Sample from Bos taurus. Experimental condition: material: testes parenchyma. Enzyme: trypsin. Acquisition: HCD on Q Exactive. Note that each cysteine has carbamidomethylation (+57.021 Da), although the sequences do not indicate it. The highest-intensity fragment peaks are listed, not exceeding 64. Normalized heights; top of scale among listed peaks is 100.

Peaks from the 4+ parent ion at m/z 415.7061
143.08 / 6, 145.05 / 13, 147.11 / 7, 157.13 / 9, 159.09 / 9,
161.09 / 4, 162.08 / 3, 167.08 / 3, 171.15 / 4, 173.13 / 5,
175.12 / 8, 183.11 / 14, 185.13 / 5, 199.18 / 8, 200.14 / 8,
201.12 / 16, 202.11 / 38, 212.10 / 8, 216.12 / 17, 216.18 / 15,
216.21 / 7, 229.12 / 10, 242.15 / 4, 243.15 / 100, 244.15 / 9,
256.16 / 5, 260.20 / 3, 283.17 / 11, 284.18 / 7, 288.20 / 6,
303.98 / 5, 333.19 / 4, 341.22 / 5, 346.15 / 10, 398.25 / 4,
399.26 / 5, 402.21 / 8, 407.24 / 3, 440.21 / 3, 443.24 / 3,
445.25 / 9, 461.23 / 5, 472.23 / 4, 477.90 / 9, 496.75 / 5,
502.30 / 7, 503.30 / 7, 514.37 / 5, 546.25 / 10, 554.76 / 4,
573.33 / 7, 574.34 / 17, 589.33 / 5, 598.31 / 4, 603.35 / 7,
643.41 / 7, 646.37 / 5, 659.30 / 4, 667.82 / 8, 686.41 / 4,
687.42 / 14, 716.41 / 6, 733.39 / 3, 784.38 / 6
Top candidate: LDPNLDAHWHQWK
Estimated confidence: very strong, 99%
Mods: none | Chemical formula: C77H106N22O20 | Mass error: -0.0 ppm | Bonds covered: 9 of 12 | Measured neutral mass: 1658.795 Da | Residues the ladder does not order: L1-D2, L5-D6, H10-Q11
Peaks accounted for: y1 147.11, y2 333.19, y4 598.31, y5 784.38, y6++ 461.23, y7++ 496.75, y10++ 667.82, y11+++ 477.90, b2 229.12, b4 440.21, y3-H2O 443.24, a2 201.12, immonium W 159.09